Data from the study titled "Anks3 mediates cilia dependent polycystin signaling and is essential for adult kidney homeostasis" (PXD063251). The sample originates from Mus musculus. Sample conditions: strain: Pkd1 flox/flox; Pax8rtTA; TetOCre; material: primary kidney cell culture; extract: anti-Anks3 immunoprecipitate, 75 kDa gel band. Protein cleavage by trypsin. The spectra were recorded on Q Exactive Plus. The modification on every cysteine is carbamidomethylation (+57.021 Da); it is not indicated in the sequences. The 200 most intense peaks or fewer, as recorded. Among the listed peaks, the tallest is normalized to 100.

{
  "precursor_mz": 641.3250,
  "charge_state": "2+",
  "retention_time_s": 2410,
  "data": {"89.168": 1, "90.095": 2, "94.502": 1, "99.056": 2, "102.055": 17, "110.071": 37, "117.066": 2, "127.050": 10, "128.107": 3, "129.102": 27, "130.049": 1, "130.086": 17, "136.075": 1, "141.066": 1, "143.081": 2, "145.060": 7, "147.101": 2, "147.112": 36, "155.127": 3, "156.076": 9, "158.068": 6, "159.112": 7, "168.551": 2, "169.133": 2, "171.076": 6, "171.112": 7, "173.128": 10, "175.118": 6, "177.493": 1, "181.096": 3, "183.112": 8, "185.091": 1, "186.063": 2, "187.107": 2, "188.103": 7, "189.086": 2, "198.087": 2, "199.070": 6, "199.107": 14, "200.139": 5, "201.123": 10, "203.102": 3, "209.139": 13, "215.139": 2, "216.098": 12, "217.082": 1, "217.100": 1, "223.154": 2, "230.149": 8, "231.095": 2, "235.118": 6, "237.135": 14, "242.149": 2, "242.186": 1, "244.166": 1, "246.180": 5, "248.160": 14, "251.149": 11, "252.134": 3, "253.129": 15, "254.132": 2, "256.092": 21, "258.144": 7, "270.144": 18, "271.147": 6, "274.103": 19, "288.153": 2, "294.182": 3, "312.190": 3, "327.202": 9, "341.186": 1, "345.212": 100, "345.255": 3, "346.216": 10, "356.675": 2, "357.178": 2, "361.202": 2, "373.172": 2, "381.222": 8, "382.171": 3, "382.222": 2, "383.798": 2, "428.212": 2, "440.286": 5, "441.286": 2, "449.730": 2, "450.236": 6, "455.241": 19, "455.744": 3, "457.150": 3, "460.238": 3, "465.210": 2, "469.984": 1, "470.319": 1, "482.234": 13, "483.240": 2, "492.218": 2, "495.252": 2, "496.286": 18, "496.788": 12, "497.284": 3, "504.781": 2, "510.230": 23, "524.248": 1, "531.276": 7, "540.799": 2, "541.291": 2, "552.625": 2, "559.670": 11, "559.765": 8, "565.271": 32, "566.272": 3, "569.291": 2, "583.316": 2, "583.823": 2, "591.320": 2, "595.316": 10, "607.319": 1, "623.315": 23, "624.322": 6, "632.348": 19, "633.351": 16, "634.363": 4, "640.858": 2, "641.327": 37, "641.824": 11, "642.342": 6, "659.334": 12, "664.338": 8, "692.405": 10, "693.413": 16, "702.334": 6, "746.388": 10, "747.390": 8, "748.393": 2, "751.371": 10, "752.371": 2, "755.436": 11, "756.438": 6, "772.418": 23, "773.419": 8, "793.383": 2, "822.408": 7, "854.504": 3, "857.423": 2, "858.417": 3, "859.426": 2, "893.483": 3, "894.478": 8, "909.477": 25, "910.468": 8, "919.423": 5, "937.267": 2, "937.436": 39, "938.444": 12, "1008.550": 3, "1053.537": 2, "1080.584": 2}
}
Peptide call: GSEVHLQADPTK (0.99)
Monoisotopic mass: 1280.6361 Da
Protein match: Pre-mRNA-splicing factor SLU7 (Slu7, Q8BHJ9)
Taxon: Mus musculus
Residues whose order the peaks leave open: G1-S2
Annotation: 345.212 y3, 937.436 b9, 110.071 imm. H, 641.327 precursor^2, 147.112 y1, 129.102 y1-H2O, 909.477 y8, 623.315 b6, 772.418 y7, 510.230 b5, 256.092 b3-H2O, 274.103 b3, 455.241 y8^2, 130.086 y1-NH3, 102.055 imm. E, 248.160 y2, 237.135 internal-VH, 199.107 internal-PT, 482.234 a5, 209.139 internal-VH-CO, 659.334 y6, 938.444 b9 isotope, 251.149 internal-HL, 641.824 precursor^2 isotope, 751.371 b7, 595.316 a6, 346.216 y3 isotope, 127.050 b2-H2O, 327.202 y3-H2O, 230.149 y2-H2O, 773.419 y7 isotope, 531.276 y5, 145.060 b2, 171.112 internal-PT-CO, 822.408 b8, 624.322 b6 isotope, 199.070 internal-SE-H2O, 919.423 b9-H2O, 455.744 y8^2 isotope, 181.096 internal-PT-H2O, 460.238 y4, 1008.550 y9, 117.066 a2, 373.172 b4, 492.218 b5-H2O, 504.781 y9^2, 242.149 internal-LQ, 752.371 b7 isotope, 428.212 internal-LQAD, 223.154 internal-HL-CO, 483.240 a5 isotope, 189.086 internal-SE-CO, 217.082 internal-SE